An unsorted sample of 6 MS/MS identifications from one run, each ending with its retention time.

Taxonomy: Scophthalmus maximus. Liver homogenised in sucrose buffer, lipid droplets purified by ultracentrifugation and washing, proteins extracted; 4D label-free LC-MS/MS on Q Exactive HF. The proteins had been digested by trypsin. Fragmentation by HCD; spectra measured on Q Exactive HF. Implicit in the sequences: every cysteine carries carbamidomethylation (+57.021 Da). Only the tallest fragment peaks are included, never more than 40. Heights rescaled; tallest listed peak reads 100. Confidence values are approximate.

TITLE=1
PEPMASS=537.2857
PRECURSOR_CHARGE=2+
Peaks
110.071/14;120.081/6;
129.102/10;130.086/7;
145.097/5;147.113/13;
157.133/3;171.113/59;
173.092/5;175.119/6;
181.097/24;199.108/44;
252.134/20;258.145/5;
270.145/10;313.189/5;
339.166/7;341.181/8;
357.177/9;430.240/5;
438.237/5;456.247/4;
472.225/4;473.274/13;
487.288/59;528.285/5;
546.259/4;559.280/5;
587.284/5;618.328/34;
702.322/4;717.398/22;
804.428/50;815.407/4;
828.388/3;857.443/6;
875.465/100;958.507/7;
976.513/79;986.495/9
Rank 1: PTASVMPSGVK (0.99)
Annotation: {"147.113": "y1", "487.288": "y5", "618.328": "y6", "717.398": "y7", "804.428": "y8", "875.465": "y9", "438.237": "y9++", "976.513": "y10", "199.108": "b2", "270.145": "b3", "357.177": "b4", "456.247": "b5", "587.284": "b6", "828.388": "b9", "129.102": "y1-H2O", "130.086": "y1-NH3", "958.507": "y10-H2O", "181.097": "b2-H2O", "252.134": "b3-H2O", "339.166": "b4-H2O", "171.113": "a2", "528.285": "precursor-H2O++", "145.097": "int TA-CO", "173.092": "int TA", "258.145": "int ASV", "341.181": "int PSGV"}
Recorded at 15.4 min

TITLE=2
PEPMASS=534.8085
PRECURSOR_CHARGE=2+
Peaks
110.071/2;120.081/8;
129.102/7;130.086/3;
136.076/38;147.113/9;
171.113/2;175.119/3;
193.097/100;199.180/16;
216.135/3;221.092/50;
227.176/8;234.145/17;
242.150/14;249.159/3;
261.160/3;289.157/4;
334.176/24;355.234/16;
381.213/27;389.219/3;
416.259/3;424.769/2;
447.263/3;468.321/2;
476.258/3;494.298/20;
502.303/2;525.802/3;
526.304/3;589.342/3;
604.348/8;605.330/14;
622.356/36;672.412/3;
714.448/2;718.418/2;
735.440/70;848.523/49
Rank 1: GYLLQIFSK (0.99)
Annotation: {"147.113": "y1", "234.145": "y2", "381.213": "y3", "494.298": "y4", "622.356": "y5", "735.440": "y6", "848.523": "y7", "424.769": "y7++", "221.092": "b2", "334.176": "b3", "447.263": "b4", "129.102": "y1-H2O", "130.086": "y1-NH3", "216.135": "y2-H2O", "604.348": "y5-H2O", "605.330": "y5-NH3", "718.418": "y6-NH3", "193.097": "a2", "525.802": "precursor-H2O++", "199.180": "int LL-CO", "227.176": "int LL", "242.150": "int LQ", "261.160": "int IF", "355.234": "int LLQ", "389.219": "int QIF", "468.321": "int LLQI", "502.303": "int LQIF", "120.081": "imm F", "136.076": "imm Y", "526.304": "precursor-H2O++ 13C"}
Recorded at 61.0 min

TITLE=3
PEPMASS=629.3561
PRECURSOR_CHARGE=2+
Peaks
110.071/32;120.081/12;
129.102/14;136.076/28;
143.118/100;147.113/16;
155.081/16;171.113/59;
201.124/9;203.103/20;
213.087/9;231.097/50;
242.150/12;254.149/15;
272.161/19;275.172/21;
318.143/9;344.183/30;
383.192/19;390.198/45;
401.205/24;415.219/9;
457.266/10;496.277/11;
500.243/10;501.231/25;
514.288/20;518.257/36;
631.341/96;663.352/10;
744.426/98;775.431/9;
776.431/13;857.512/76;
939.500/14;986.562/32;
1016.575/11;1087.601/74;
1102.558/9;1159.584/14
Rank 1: AVTELLLQN(+0.98)GAK (0.99)
Annotation: {"147.113": "y1", "275.172": "y3", "390.198": "y4", "518.257": "y5", "631.341": "y6", "744.426": "y7", "857.512": "y8", "986.562": "y9", "1087.601": "y10", "171.113": "b2", "272.161": "b3", "401.205": "b4", "514.288": "b5", "129.102": "y1-H2O", "201.124": "y2-NH3", "501.231": "y5-NH3", "254.149": "b3-H2O", "383.192": "b4-H2O", "496.277": "b5-H2O", "143.118": "a2", "203.103": "int TE-CO", "213.087": "int TE-H2O", "231.097": "int TE", "242.150": "int LQ", "344.183": "int TEL", "457.266": "int TELL"}
Recorded at 37.9 min

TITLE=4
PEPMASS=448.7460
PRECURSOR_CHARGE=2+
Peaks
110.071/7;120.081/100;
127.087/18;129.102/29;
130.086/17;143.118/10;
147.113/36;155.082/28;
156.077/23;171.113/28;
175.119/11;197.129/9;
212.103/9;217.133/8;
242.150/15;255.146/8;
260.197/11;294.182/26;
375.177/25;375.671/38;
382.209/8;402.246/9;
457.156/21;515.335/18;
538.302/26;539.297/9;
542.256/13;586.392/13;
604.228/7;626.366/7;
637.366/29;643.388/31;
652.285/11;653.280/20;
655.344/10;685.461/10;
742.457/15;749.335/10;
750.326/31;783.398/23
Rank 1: LGALDATVH (0.99)
Annotation: {"156.077": "y1", "255.146": "y2", "542.256": "y5", "655.344": "y6", "783.398": "y8", "171.113": "b2", "242.150": "b3", "143.118": "a2", "110.071": "imm H"}
Recorded at 20.7 min

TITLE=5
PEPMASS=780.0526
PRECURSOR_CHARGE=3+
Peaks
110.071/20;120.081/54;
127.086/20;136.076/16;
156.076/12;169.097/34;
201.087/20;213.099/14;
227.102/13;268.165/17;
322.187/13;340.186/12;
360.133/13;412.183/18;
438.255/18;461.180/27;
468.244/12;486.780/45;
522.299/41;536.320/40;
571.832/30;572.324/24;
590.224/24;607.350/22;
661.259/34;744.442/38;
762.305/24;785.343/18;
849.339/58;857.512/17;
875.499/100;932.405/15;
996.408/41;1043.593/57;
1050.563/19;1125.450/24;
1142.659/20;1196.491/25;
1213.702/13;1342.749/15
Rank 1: LAHLTPELPAVAEFSTAETM(+15.99)GH (0.99)
Annotation: {"156.076": "y1", "213.099": "y2", "360.133": "y3", "461.180": "y4", "590.224": "y5", "661.259": "y6", "762.305": "y7", "849.339": "y8", "996.408": "y9", "1125.450": "y10", "1196.491": "y11", "322.187": "b3", "536.320": "b5", "875.499": "b8", "438.255": "b8++", "486.780": "b9++", "1043.593": "b10", "522.299": "b10++", "1142.659": "b11", "571.832": "b11++", "1213.702": "b12", "607.350": "b12++", "1342.749": "b13", "785.343": "y8-CH4SO", "169.097": "int PA", "201.087": "int AE", "227.102": "int PE", "268.165": "int PAV", "340.186": "int PEL", "468.244": "int PAVAE", "110.071": "imm H", "120.081": "imm F"}
Recorded at 58.2 min

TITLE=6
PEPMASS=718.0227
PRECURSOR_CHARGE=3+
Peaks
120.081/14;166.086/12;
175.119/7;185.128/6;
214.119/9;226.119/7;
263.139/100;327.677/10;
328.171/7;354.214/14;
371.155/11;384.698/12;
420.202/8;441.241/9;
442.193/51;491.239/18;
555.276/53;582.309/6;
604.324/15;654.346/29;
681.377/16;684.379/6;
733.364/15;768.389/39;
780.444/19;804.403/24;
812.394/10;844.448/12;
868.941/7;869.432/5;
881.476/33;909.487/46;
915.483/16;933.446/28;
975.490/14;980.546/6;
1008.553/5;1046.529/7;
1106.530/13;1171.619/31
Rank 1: LAGYQNTINMLEAELANMR (0.99)
Annotation: {"175.119": "y1", "420.202": "y3", "491.239": "y4", "604.324": "y5", "733.364": "y6", "804.403": "y7", "933.446": "y8", "1046.529": "y9", "185.128": "b2", "975.490": "b9", "1106.530": "b10"}
Recorded at 80.7 min